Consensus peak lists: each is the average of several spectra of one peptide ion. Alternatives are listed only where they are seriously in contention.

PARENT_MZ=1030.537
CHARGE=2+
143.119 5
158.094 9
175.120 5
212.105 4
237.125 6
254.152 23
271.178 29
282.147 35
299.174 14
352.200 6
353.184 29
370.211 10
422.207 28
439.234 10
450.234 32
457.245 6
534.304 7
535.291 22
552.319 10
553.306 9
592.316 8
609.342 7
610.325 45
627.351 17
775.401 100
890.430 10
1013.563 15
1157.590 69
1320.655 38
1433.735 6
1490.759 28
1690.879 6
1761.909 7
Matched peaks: y1 +R = 175.12, y4 +STS = 450.23, y7 +PLD = 775.40, y8 +D = 890.43, y11 +PAV = 1157.59, y12 +Y = 1320.66, y13 +I = 1433.74, y14 +G = 1490.76, y16 +SL = 1690.88, y17 +A = 1761.91, b2 +(+57.02)-QI = 299.17, b3 +A = 370.21, b4 +S = 457.25, b6 +LG = 627.35, b2-NH3 = 282.15, b3-H2O = 352.20, b3-NH3 = 353.18, b4-H2O = 439.23, b5-H2O = 552.32, b5-NH3 = 553.31, b6-H2O = 609.34, b6-NH3 = 610.33, a1 = 158.09, a2 = 271.18
Plausible peptides:
  (+57.02)-QIASLGIYPAVDPLDSTSR [0.99]
PTMs: carbamidomethylation on the N-terminus; Formula: C90H146N24O31; Explained intensity: 82%; Taxon: Escherichia coli; Order not shown by the fragments: Q1-I2, P9-V11, P13-D15, S16-S18

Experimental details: The material is from Escherichia coli. The data were collected using HCD fragmentation.